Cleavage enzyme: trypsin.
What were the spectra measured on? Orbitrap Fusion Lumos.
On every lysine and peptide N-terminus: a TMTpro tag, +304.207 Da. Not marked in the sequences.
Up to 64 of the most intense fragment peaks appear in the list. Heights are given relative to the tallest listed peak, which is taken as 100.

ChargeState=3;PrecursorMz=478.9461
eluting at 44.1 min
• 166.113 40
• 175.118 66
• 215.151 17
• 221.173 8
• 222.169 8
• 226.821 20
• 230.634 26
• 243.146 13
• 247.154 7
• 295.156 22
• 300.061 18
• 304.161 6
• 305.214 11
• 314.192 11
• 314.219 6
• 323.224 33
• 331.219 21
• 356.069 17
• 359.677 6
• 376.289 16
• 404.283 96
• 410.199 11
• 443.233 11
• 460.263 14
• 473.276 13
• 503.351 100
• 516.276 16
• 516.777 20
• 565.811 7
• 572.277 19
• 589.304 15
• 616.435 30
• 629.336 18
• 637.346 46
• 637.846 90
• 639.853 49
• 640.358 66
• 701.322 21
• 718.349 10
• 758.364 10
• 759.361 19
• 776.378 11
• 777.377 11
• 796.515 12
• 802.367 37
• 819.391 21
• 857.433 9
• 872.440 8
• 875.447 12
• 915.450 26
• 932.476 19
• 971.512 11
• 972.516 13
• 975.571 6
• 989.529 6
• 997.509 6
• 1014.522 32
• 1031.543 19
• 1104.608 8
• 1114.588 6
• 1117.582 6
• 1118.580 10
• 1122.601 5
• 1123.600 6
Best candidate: VVLTEEERR, 99%
Elemental formula: C55[13C]7H108N16[15N]2O20
Mass error: +0.1 ppm
Share of listed intensity explained: 55%
Backbone bonds with an ion: 8 of 8
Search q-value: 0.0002
Observed mass: 1433.816 Da
Order not shown by the fragments: none
Identified fragments:
y1: 175.118
y2: 331.219
y2++: 166.113
y3: 460.263
y3++: 230.634
y4: 589.304
y4++: 295.156
y5: 718.349
y5++: 359.677
y6: 819.391
y6++: 410.199
y7: 932.476
y8: 1031.543
y8++: 516.276
b1: 404.283
b2: 503.351
b3: 616.435
b6: 975.571
b7: 1104.608
y2-NH3: 314.192
y3-NH3: 443.233
y4-NH3: 572.277
y5-NH3: 701.322
y6-NH3: 802.367
y7-NH3: 915.450
y8-NH3: 1014.522
a1: 376.289
intact tag: 305.214
y8++ isotope: 516.777